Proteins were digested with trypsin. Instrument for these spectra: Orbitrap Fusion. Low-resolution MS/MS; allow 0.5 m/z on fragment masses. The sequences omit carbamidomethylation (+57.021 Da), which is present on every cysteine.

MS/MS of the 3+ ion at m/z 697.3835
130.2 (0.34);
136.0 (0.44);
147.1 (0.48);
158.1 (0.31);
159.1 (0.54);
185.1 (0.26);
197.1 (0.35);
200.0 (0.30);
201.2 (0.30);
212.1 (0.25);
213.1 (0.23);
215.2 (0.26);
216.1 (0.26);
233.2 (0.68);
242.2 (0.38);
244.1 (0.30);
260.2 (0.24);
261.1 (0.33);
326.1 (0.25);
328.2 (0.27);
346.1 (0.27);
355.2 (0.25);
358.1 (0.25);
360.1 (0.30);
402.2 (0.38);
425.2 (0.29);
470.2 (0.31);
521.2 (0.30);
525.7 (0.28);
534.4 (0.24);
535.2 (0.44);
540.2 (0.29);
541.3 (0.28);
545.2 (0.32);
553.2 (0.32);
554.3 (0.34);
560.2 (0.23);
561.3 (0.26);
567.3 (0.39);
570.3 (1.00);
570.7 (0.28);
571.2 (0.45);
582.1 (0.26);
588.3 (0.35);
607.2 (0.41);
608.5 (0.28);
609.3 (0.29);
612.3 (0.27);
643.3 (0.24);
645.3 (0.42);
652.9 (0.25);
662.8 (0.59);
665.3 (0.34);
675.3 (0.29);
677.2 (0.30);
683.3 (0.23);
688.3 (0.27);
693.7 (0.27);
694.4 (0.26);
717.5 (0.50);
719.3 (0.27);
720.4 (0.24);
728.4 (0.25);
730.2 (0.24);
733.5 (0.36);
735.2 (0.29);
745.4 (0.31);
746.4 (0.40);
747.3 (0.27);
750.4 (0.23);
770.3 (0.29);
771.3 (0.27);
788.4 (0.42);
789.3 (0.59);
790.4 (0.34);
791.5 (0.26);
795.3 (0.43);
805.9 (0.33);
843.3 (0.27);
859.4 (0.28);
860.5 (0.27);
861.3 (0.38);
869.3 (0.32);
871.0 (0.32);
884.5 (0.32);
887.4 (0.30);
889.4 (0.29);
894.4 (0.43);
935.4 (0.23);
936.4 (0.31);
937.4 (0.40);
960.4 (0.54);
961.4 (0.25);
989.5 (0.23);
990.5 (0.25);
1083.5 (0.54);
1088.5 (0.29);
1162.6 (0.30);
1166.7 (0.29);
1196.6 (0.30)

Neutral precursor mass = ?
Taking the proton mass 1.00728 off the m/z and then multiplying by 3 gives 2089.129 Da.

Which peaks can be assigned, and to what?
360.1: y3 +GQR, 570.3: y5 +PI, 683.3: y6 +I, 770.3: y7 +S, 884.5: y8 +N, 1083.5: y10 +AQ, 1196.6: y11 +I, 242.2: b2 +IQ, 355.2: b3 +L, 470.2: b4 +D, 567.3: b5 +P, 795.3: b8 +GGN, 894.4: b9 +V, 665.3: y6-H2O, 989.5: b10-H2O or y19^2

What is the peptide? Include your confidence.
- IQLDPGGNVIAQNSIPIGQR (99%)

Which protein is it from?
Glucose sorbosone dehydrogenase (Tery_4458, Q10WC9), residues 380 to 399.

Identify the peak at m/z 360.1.
The ion at m/z 360.1 is y3, corresponding to the last 3 residues (GQR), charge 1+.

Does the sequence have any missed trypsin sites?
The peptide contains none.

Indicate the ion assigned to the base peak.
For m/z 570.3, the assignment is y5: the last 5 residues (PIGQR), charge 1+.